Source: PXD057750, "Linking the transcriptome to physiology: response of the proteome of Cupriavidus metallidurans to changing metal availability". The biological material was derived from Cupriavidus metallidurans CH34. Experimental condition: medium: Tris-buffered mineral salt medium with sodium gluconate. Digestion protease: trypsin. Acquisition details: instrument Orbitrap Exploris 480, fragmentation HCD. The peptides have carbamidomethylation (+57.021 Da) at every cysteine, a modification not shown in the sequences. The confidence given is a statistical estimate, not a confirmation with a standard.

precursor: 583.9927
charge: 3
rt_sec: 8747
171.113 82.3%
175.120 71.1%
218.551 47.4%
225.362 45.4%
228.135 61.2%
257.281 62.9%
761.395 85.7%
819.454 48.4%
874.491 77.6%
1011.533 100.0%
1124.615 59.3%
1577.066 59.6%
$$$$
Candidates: {"LGGIDGLLHITDLAWR": "highly likely"}
Modifications: none | Chemical formula: C80H128N22O22 | Error: -0.6 ppm | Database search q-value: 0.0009 | Source protein: 30S ribosomal protein S1 (rpsA, Q1LQG8) | Position in protein: 216-231 | Observed mass: 1748.956 Da | Order not shown by the fragments: L1-G2, I4-L7, T11-W15
Assigned peaks: y1+ = 175.120 | y6+ = 761.395 | y7+ = 874.491 | y8+ = 1011.533 | y9+ = 1124.615 | b2+ = 171.113 | b3+ = 228.135